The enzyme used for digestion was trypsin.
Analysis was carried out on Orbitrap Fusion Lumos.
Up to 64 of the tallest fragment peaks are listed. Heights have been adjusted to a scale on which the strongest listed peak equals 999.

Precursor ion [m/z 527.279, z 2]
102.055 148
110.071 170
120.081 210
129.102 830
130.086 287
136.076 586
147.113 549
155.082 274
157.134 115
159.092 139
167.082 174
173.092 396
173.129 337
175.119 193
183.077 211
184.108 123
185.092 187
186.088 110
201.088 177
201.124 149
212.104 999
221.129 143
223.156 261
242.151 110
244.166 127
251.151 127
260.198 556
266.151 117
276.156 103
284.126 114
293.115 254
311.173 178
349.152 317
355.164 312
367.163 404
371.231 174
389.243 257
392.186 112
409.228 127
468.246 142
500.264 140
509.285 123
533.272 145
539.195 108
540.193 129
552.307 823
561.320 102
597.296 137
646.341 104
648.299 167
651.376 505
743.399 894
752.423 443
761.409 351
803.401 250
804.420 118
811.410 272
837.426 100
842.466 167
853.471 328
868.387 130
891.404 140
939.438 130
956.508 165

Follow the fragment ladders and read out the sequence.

The precursor m/z of 527.279 at charge 2+ translates to a neutral mass of 1052.543 Da.

Take water plus a proton (19.018) as the start and read the y series from the C-terminus:
y1 147.113: +128.095 = K
y2 260.198: +113.085 = L/I
y3 389.243: +129.045 = E
y4 552.307: +163.064 = Y
y5 651.376: +99.069 = V
y6 752.423: +101.047 = T
y7 853.471: +101.048 = T
What remains between the final y ion and the whole peptide (MH+)? 200.08 = a mass that would fit A + E

So far the sequence reads [200.08]TTVYELK, with masses in place of the unread parts. L = Leu or Ile.

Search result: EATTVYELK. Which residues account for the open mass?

- EA: calculated 200.080, observed 200.08
Total: 1052.539 Da calculated, 1052.543 Da from the precursor.

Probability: 99%
Peak annotations: {"y1-18": 129.102, "y4": 552.307, "Y immonium": 136.076, "y2": 260.198, "y1": 147.113, "y5": 651.376, "y6": 752.423, "a2": 173.092, "y7": 853.471, "y1-17": 130.086, "y3": 389.243, "b2-18": 183.077, "b2": 201.088, "y3-18": 371.231, "a1": 102.055, "b3-18": 284.126, "internal VYE": 392.186}